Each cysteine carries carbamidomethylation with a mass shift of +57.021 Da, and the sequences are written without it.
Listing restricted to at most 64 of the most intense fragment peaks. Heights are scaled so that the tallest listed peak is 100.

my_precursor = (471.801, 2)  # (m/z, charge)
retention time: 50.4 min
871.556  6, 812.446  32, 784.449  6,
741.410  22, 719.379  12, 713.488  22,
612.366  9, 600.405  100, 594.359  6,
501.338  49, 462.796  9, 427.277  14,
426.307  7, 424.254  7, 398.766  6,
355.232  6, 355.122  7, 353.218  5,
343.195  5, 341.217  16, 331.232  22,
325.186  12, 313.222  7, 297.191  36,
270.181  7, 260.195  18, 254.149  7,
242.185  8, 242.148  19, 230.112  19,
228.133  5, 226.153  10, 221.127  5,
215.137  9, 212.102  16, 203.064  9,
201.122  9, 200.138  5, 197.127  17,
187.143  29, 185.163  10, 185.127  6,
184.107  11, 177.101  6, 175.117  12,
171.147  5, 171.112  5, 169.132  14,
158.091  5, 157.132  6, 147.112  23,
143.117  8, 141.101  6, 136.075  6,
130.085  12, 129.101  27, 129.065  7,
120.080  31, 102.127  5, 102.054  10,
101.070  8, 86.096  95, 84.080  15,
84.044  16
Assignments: 147.112 = y1 +K, 260.195 = y2 +L, 331.232 = y3 +A, 501.338 = y5 +GI, 600.405 = y6 +V, 713.488 = y7 +I, 871.556 = y9 +GT, 129.065 = b2 +AG, 230.112 = b3 +T, 343.195 = b4 +I, 612.366 = b7 +VGI, 129.101 = y1-H2O, 130.085 = y1-NH3, 242.185 = y2-H2O, 313.222 = y3-H2O, 426.307 = y4-H2O, 398.766 = y8-H2O 2+, 427.277 = y9-H2O 2+, 212.102 = b3-H2O, 325.186 = b4-H2O, 424.254 = b5-H2O, 594.359 = b7-H2O, 101.070 = a2, 462.796 = precursor-H2O 2+, 143.117 = internal GI-CO, 157.132 = internal IA-CO, 171.112 = internal GI, 185.127 = internal IA, 187.143 = internal TI-CO, 197.127 = internal TI-H2O, 215.137 = internal TI, 242.148 = internal GIA, 270.181 = internal IVG, 341.217 = internal VGIA, 355.232 = internal GIAL, 84.080 = K-NH3 immonium, 86.096 = L/I immonium
Match: AGTIVGIALK, probability 99%
PTMs: none | Formula: C43H79N11O12 | Theoretical neutral mass: 941.5910 Da | Species: Methanococcus maripaludis | Cleavage: one end was not made by the enzyme | Order not shown by the fragments: G6-I7

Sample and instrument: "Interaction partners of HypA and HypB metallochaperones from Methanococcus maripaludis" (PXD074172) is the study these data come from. Species of origin: Methanococcus maripaludis. Conditions of this sample: material: Strep-Tactin affinity-purified protein complexes. Cleavage enzyme: trypsin. For these measurements the instrument was Orbitrap Fusion Lumos.